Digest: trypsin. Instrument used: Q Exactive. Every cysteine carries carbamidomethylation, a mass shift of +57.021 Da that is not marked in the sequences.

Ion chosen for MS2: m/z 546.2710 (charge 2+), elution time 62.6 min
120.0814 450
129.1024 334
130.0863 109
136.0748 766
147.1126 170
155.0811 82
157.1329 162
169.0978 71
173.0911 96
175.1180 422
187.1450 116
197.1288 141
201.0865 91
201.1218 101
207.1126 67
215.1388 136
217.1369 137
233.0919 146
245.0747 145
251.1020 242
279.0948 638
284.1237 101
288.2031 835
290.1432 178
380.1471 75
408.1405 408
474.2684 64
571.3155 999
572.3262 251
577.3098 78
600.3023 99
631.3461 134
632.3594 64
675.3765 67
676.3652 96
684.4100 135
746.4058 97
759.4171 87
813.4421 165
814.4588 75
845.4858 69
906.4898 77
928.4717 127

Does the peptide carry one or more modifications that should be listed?
Negative.

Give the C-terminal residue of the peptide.
Arginine, symbol R.

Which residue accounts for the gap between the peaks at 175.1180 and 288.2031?
The step is 113.0851; leucine or isoleucine (L/I) has residue mass 113.0841 and matches it.

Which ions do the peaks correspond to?
y(1) +R = 175.1180; y(2) +L = 288.2031; y(4) +AD = 474.2684; y(5) +P = 571.3155; y(6) +I = 684.4100; y(7) +E = 813.4421; y(8) +D = 928.4717; b(2) +YD = 279.0948; b(3) +E = 408.1405; a(2) = 251.1020; a(3) = 380.1471; internal PA = 169.0978; internal DE = 245.0747; internal PAD = 284.1237; imm(Y) = 136.0748

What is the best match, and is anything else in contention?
{"YDEIPADLR": 0.99}